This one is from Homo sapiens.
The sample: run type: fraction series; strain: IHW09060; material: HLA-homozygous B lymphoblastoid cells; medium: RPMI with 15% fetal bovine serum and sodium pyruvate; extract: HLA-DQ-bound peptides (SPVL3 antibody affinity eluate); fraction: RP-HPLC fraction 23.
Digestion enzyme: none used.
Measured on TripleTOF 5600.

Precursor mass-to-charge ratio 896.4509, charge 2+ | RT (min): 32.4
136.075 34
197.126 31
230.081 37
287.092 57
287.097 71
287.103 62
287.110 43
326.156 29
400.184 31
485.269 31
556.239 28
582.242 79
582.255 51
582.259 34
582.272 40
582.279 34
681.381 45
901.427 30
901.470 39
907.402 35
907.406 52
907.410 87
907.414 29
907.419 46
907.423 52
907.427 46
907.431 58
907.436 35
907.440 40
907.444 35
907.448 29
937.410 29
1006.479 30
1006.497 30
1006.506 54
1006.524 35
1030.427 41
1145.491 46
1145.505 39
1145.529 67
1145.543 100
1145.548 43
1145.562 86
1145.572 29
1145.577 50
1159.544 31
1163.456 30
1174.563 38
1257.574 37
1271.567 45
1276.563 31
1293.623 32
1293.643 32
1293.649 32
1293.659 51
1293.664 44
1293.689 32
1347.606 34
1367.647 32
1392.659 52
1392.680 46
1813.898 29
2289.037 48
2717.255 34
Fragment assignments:
582.255 → y(4)
907.414 → y(7) +PLD
1006.479 → y(8) +V
1293.623 → y(11) +SSL
1392.680 → y(12) +V
230.081 → b(2) +DN
287.097 → b(3) +G
400.184 → b(4) +I
1276.563 → y(11)-NH3
136.075 → imm(Y)
Likeliest peptide: DNGIVSSLVPLDYEDR 90%
Molecular formula: C77H122N20O29
Calculated mass: 1790.8687 Da
Protein: Protocadherin gamma-C3 (PCDHGC3, Q9UN70)
Location: 515-530
Species: Homo sapiens
Observed mass: 1790.887 Da
Order not fixed by the main ion series: D1-N2, S6-L8, P10-D12, Y13-R16